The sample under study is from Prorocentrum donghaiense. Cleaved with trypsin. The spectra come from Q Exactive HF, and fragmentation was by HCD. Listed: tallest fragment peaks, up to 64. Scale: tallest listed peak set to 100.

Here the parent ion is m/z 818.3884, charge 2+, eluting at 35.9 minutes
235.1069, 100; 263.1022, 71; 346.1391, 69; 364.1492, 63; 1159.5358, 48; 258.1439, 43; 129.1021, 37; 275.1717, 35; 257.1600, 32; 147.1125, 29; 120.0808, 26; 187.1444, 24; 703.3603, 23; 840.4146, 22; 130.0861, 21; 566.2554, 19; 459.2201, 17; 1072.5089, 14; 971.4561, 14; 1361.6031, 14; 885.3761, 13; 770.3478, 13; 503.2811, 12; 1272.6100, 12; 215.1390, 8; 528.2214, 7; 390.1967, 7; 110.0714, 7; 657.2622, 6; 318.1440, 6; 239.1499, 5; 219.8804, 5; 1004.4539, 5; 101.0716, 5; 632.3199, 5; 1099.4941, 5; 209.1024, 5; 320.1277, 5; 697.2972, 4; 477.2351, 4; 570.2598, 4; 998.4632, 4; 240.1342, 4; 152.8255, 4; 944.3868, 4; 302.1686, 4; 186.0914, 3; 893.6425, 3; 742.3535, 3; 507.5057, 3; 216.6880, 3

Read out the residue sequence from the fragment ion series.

Charge 2+ and m/z 818.3884 put the neutral mass of the precursor at 1634.762 Da.

y series, read from the C-terminus, beginning at water plus a proton (19.018):
y1 147.1125: +128.0947 = K
y2 275.1717: +128.0592 = Q
y3 390.1967: +115.0250 = D
y4 503.2811: +113.0844 = L/I
y5 632.3199: +129.0388 = E
y6 703.3603: +71.0404 = A
y7 840.4146: +137.0543 = H
y8 971.4561: +131.0415 = M
y9 1072.5089: +101.0528 = T
y10 1159.5358: +87.0269 = S
y11 1272.6100: +113.0742 = L/I
Gap from the last y ion to MH+: 363.16 = a gap (residues unknown)

b ladder from the N-terminus, baseline proton = 1.007:
b2 263.1022: +262.0949 = maybe D + F, or M + M; order not shown
b3 364.1492: +101.0470 = T
b4 477.2351: +113.0859 = L/I
b(n) 1004.4539: +527.2188 = a gap (residues unknown)
b(n) 1361.6031: +357.1492 = a gap (residues unknown)
Spacing between the final b ion and MH+ minus water: 256.16 = maybe K + Q; order not shown

Partial sequence: <262.0949>TLSTMHAELDQK. Mass does not tell L from I, so L stands for either.

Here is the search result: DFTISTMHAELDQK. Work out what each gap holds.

- DF: calculated 262.095, observed 262.0949
Whole peptide: calculated 1634.761 Da, measured 1634.762.

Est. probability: 0.99
Explained peaks: 235.1069 = a2, 263.1022 = b2, 346.1391 = b3-H2O, 364.1492 = b3, 1159.5358 = y10, 258.1439 = y2-NH3, 129.1021 = y1-H2O, 275.1717 = y2, 257.1600 = y2-H2O, 147.1125 = y1, 120.0808 = Imm-F, 187.1444 = int(TI-CO), 703.3603 = y6, 840.4146 = y7, 130.0861 = y1-NH3, 459.2201 = b4-H2O, 1072.5089 = y9, 971.4561 = y8, 1361.6031 = b12, 503.2811 = y4, 1272.6100 = y11, 215.1390 = int(TI), 390.1967 = y3, 110.0714 = Imm-H, 1004.4539 = b9, 101.0716 = Imm-Q, 632.3199 = y5, 209.1024 = int(HA), 320.1277 = int(STM), 477.2351 = b4, 302.1686 = int(TIS)